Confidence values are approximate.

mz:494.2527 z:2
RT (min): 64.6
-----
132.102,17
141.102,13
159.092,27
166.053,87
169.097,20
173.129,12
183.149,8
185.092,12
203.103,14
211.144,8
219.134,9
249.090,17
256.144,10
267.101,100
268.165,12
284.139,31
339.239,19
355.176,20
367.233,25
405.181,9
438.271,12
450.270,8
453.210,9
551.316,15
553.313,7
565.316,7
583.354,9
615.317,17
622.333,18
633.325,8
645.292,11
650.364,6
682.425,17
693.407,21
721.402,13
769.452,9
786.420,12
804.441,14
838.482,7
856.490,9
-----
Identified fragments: 166.053 y1 +M(+15.99) | 267.101 y2 +T | 633.325 y6 | 169.097 b2 +AP | 355.176 b3 +W | 565.316 b5 +PI | 622.333 b6 +G | 721.402 b7 +V | 203.103 y2-CH4SO | 249.090 y2-H2O | 405.181 y4-H2O | 615.317 y6-H2O | 804.441 b8-H2O | 141.102 a2 | 693.407 a7 | 183.149 internal PI-CO | 211.144 internal PI | 256.144 internal PW-CO | 268.165 internal PIG | 284.139 internal PW | 367.233 internal PIGV | 650.364 internal PWPIGV | 159.092 immonium W
First choice: APWPIGVTM(+15.99) (0.99)
PTMs: oxidation on M9
Intensity explained: 72%
Protein: Pre-mRNA-splicing factor 18 (PRPF18, Q99633)
Protein positions: 277-285
Species: Homo sapiens
Neutral mass: 986.491 Da

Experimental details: The sample originates from Homo sapiens. Recorded for this sample: strain: C1R.B*07:02; material: B-lymphoblastoid cells; genotype: transfected with HLA-B*07:02; treatment: uninfected; extract: HLA class I peptides immunopurified with W6/32 antibody; fraction: pool 8. Proteolytic digestion was not part of the sample preparation. The experiment used Q Exactive as its mass spectrometer.